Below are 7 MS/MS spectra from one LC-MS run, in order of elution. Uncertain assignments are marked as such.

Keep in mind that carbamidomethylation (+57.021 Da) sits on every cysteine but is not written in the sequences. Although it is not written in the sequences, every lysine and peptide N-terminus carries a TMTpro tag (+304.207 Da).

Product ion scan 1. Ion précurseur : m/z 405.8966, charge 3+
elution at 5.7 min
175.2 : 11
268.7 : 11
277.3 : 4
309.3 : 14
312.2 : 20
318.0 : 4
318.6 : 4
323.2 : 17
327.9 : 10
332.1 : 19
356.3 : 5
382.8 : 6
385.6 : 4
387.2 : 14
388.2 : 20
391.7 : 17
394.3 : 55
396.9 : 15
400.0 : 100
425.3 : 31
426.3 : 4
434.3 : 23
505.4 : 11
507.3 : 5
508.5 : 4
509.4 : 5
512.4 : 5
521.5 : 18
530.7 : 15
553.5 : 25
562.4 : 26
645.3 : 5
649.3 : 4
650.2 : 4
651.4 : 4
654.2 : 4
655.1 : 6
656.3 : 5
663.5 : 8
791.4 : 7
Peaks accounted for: y(1) = 175.2 | y(4)++ = 277.3 | y(2) = 312.2 | b(4)-H2O++ = 323.2 | y(5)++ = 327.9 | b(4)++ = 332.1 | y(6)++ = 356.3 | y(7)-H2O++ = 382.8 | b(5)-H2O++ = 387.2 | y(7)++ = 391.7 | prec-H2O+++ = 400.0 | y(3) = 425.3 | y(3) M+1 = 426.3 | b(1) = 434.3 | b(2) = 505.4 | b(7)-H2O++ = 512.4 | b(7)++ = 521.5 | b(3) = 562.4 | b(4) = 663.5 | b(5) = 791.4
Top hit: EAGTQLHR [0.99]

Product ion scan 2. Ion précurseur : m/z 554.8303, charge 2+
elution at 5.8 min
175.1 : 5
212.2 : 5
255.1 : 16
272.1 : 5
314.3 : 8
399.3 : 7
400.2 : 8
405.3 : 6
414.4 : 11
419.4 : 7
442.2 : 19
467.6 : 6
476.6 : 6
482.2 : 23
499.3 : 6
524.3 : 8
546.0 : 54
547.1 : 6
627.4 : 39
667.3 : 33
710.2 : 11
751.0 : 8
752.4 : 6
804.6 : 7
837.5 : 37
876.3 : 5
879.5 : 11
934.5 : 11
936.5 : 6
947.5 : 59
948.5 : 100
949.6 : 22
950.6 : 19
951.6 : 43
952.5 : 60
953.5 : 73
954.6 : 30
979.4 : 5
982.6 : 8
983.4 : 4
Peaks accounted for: y(1) = 175.1 | y(2)-NH3 = 255.1 | y(2) = 272.1 | a(1) = 414.4 | b(1) = 442.2 | y(4) = 482.2 | b(2) = 499.3 | prec-H2O++ = 546.0 | b(3) = 627.4 | y(6) = 667.3 | b(5) = 837.5 | b(6) = 934.5
Top hit: HGQPIPR [0.95]

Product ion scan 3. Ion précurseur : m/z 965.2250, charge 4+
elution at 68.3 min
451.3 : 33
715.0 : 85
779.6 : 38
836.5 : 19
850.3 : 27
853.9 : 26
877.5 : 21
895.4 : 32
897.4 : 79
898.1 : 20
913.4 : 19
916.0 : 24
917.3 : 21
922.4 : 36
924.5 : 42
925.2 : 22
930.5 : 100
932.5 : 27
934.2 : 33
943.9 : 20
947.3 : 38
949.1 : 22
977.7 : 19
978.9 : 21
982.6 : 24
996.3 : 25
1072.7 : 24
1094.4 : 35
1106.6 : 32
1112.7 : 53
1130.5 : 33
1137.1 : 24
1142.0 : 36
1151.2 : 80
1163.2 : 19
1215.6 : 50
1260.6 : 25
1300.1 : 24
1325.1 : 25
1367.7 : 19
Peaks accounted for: y(1) = 451.3 | y(11)++ = 715.0 | y(12)++ = 779.6 | b(17)-H2O++ = 913.4 | b(17)++ = 922.4 | b(21)++ = 1094.4 | b(22)-H2O++ = 1142.0 | b(22)++ = 1151.2 | b(23)++ = 1215.6 | y(9) = 1260.6 | b(25)++ = 1300.1
Top hit: GEGESPPVNGTDEAAGATGDAIEPAPPSQEAEAK [0.60]; alternatively anything else [0.40]

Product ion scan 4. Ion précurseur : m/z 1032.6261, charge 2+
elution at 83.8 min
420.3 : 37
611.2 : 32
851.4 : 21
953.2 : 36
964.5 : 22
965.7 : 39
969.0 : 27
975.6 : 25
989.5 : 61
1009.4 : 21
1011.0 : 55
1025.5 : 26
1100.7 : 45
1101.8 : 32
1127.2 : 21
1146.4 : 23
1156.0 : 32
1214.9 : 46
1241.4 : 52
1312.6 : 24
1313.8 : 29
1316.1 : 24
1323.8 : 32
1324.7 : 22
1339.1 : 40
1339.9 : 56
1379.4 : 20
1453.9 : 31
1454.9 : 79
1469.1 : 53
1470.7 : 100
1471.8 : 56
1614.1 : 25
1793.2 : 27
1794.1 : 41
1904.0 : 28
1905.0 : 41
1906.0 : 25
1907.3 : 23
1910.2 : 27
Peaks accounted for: y(5) = 611.2 | b(5) = 851.4 | b(6) = 964.5 | y(6)-H2O = 1025.5 | y(7) = 1100.7 | y(7) M+1 = 1101.8 | y(9) = 1312.6 | b(8) = 1453.9 | b(11) = 1793.2
Top hit: FAQTVIGKPIEPR [0.90]

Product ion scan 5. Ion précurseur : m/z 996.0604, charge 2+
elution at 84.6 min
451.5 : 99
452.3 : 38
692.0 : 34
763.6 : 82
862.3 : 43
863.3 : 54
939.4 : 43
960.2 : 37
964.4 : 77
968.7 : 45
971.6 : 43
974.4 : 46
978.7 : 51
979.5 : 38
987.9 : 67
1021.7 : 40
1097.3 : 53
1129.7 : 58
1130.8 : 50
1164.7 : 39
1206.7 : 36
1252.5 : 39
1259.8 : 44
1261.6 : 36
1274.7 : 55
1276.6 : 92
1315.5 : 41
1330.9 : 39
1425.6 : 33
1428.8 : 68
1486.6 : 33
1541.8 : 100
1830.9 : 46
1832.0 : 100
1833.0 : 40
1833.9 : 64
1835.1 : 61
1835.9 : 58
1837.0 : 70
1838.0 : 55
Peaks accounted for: y(1) = 451.5 | b(4) = 763.6 | b(5) = 862.3 | y(5) = 971.6 | y(7) = 1129.7 | y(7) M+1 = 1130.8
Top hit: NSQEVGTYMLLK [0.90]

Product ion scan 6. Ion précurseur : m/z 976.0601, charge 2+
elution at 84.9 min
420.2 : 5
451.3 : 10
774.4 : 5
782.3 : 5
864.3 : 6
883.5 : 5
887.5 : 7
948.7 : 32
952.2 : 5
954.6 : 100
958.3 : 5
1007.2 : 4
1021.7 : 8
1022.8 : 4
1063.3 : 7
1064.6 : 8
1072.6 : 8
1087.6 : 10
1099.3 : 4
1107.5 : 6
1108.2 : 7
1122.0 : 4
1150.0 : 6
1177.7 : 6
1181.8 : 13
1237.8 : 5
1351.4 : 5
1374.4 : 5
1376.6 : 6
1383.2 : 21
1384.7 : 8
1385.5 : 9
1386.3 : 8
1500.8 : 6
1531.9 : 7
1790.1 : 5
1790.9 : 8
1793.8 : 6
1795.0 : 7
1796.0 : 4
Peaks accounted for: b(1) = 420.2 | y(1) = 451.3 | b(4) = 774.4 | b(5) = 887.5 | y(6) = 1064.6 | b(7) = 1087.6 | y(7) = 1177.7 | b(10) = 1500.8 | y(10) = 1531.9
Top hit: DLQILAEFHEK [0.90]

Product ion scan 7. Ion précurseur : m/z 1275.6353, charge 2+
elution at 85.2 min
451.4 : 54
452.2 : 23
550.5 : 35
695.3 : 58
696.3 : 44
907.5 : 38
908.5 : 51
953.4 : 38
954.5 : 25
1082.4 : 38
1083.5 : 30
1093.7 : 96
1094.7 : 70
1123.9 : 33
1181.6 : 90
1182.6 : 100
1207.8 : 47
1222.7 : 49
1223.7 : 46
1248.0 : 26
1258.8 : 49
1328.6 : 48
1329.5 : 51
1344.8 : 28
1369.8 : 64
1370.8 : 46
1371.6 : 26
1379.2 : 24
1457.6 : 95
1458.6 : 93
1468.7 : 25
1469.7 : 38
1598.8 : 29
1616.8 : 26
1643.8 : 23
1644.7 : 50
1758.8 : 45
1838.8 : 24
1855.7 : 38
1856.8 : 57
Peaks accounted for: y(1) = 451.4 | y(2) = 550.5 | b(3) = 695.3 | y(5) = 907.5 | b(5) = 953.4 | b(5) M+1 = 954.5 | b(6) = 1082.4 | b(6) M+1 = 1083.5 | y(6) = 1093.7 | y(6) M+1 = 1094.7 | b(7) = 1181.6 | y(7) = 1222.7 | y(7) M+1 = 1223.7 | b(8) = 1328.6 | y(8) = 1369.8 | y(8) M+1 = 1370.8 | b(9) = 1457.6 | b(9) M+1 = 1458.6 | y(9) = 1468.7 | b(10) = 1643.8 | y(12)-NH3 = 1838.8 | y(12) = 1855.7
Top hit: FQDEEEVFEWNNEVK [0.99]

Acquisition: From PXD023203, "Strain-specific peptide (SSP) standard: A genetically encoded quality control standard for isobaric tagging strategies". Sample organism: Mus musculus. Experimental condition: material: liver; mixed channels: liver from 8 mouse strains (129S1/SvImJ, A/J, C57BL/6J, CAST/EiJ, NOD/ShiLtJ, NZO/HlLtJ, PWK/PhJ, WSB/EiJ). The digesting enzyme was trypsin. Precursors were fragmented using CID; instrument: Orbitrap Eclipse. Low-resolution MS/MS; allow 0.5 m/z on fragment masses.